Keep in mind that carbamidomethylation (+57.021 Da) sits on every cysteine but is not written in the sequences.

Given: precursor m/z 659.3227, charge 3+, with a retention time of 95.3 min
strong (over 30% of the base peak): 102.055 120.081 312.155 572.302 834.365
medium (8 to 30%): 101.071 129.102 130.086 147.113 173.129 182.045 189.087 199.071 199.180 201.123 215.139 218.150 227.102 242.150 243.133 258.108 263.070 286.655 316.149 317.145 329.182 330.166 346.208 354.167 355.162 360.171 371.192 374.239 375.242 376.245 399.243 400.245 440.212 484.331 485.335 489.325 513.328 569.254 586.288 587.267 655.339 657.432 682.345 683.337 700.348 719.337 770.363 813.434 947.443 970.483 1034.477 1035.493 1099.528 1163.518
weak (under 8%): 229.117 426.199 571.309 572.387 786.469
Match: ESLQELIESLDM(ox)PEQAK
Certainty: 99%
Modifications: oxidation on M12
Monoisotopic mass: 1974.9456 Da
Error: +0.3 ppm
Share of listed intensity explained: 74%
Source protein: Adenylosuccinate lyase (AXG93_2752s1670, A0A176VV32)
Neutral mass: 1974.946 Da
Ions assigned: immonium Q (101.071), a1 (102.055), y1-H2O (129.102), y1-NH3 (130.086), y1 (147.113), a2 (189.087), b2-H2O (199.071), y2-NH3 (201.123), EL-CO internal (215.139), y2 (218.150), PE internal (227.102), LD internal (229.117), LQ internal (242.150), EL internal (243.133), QE internal (258.108), DM(ox) internal (263.070), y5^2 (286.655), b3-H2O (312.155), SLD internal (316.149), y3-NH3 (329.182), b3 (330.166), y3 (346.208), PEQ internal (355.162), y6^2 (360.171), LQE internal (371.192), PEQA internal (426.199), b4-H2O (440.212), b5-H2O (569.254), y5 (572.302), b5 (587.267), y6-CH4SO (655.339), b6-H2O (682.345), b6 (700.348), y6 (719.337), y7-CH4SO (770.363), b7 (813.434), y7 (834.365), y8 (947.443), y9-CH4SO (970.483), y9 (1034.477), y10-CH4SO (1099.528), y10 (1163.518)

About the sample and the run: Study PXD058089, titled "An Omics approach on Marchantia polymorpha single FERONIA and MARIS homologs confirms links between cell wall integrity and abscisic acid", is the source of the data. The biological material was derived from Marchantia polymorpha. The peptides come from proteins digested with trypsin. Run on Q Exactive Plus, fragmented with HCD.